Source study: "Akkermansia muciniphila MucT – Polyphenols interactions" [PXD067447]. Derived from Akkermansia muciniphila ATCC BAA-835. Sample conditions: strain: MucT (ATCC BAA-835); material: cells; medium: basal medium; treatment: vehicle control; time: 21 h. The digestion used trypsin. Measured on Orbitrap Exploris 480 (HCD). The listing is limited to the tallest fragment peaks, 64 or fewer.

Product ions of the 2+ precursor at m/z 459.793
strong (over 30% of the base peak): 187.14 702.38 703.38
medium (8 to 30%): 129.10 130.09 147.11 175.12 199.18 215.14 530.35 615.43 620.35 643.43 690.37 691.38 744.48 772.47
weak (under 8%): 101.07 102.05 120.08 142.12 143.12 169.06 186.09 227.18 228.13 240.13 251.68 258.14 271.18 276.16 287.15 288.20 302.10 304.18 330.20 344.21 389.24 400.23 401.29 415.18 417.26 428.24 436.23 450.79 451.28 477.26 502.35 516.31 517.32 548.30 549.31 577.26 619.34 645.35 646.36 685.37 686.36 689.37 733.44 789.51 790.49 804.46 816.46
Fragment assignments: y_1 +K = 147.11 | y_2 +E = 276.16 | y_3 +L = 389.24 | b_2 +FR = 304.18 | b_3 +L = 417.26 | b_4 +I = 530.35 | b_5 +L = 643.43 | b_6 +E = 772.47 | y_1-18 = 129.10 | y_1-17 = 130.09 | y_2-18 = 258.14 | b_2-17 = 287.15 | b_3-17 = 400.23 | a_4 = 502.35 | a_5 = 615.43 | a_6 = 744.48 | p-18(2+) = 450.79 | p-17(2+) = 451.28 | immonium E = 102.05 | immonium F = 120.08
First choice: FRLILEK
Certainty: almost certain
PTMs: none | Calculated mass: 917.5698 Da | Explained intensity: 27% | Cleavages seen: 5 of 6 | From protein: KH domain protein (Amuc_1820, B2UN27) | Position in protein: 41-47 | Observed mass: 917.571 Da | Order taken from the database: F1-R2
Probably mixed in: TLGEDILR (2+), giving y_1 = 175.12 | b_2 = 215.14 | y_2 = 288.20 | y_3 = 401.29 | y_4 = 516.31 | y_5 = 645.35 | y_6 = 702.38